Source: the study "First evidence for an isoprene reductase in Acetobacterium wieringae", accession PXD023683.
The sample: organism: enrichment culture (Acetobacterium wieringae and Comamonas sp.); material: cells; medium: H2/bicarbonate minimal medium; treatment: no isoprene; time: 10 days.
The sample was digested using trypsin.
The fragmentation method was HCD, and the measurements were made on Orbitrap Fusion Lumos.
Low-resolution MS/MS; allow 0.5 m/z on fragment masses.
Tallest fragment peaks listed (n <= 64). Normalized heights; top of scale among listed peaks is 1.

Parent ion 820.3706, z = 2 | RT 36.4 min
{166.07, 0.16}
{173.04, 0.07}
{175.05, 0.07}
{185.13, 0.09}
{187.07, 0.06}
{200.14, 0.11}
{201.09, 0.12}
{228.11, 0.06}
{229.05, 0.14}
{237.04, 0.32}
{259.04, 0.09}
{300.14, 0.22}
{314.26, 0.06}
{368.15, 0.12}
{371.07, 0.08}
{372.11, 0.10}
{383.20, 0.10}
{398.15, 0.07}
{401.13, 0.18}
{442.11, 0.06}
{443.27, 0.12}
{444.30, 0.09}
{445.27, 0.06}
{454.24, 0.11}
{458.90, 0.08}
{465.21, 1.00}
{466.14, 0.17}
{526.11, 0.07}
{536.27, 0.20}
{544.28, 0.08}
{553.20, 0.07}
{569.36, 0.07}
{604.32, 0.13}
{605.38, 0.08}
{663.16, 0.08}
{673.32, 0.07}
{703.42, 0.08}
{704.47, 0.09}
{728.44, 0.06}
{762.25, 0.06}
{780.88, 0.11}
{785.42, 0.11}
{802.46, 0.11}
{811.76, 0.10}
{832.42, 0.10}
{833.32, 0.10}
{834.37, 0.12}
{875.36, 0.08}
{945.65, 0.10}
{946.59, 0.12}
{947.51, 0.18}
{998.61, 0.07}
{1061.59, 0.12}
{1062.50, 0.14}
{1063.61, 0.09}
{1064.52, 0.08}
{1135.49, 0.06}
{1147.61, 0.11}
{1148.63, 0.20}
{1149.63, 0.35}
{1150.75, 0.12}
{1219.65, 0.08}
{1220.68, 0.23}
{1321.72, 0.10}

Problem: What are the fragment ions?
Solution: y(1) (166.07), y(2) (237.04), y(3) (368.15), y(4) (465.21), y(5) (536.27), b(2) (185.13), b(3) (314.26), b(4) (443.27), b(8) (875.36), a(5) (544.28), a(12) (1147.61), y(4) M+1 (466.14)

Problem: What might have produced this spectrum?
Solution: ALEEEFGVSAAAPMAM[Oxidation] (almost certain)